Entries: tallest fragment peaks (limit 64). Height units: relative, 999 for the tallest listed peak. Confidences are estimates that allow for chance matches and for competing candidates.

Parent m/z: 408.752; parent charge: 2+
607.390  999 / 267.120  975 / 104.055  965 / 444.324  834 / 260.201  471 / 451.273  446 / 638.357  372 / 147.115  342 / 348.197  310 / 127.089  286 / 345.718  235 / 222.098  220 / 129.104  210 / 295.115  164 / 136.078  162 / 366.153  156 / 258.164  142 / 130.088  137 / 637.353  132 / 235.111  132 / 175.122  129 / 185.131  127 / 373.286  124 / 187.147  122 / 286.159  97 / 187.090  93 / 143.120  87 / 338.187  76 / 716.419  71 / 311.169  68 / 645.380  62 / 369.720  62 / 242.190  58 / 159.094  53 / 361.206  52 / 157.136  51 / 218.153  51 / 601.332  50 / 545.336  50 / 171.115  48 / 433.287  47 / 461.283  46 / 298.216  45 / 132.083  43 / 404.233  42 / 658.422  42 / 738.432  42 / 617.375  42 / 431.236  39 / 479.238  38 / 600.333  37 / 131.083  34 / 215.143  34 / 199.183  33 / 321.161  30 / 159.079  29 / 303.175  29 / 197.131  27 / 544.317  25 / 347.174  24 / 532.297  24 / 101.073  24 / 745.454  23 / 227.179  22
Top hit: VALQWAK as its M+1 isotope (confidence 80%)
Ions assigned:
immonium Q: 101.07
y1-H2O: 129.10
y1-NH3: 130.09
a2: 143.12
y1: 147.12
immonium W: 159.09
b2: 171.12
y2: 218.15
y3: 404.23
y4: 532.30
y5: 645.38
y6: 716.42

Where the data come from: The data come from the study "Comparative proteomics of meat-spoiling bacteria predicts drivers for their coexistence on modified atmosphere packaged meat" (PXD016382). Experimental condition: material: bacterial cells; medium: meat simulation medium; time: exponential growth phase. Digestion: trypsin. Run on Q Exactive HF-X, fragmented with HCD.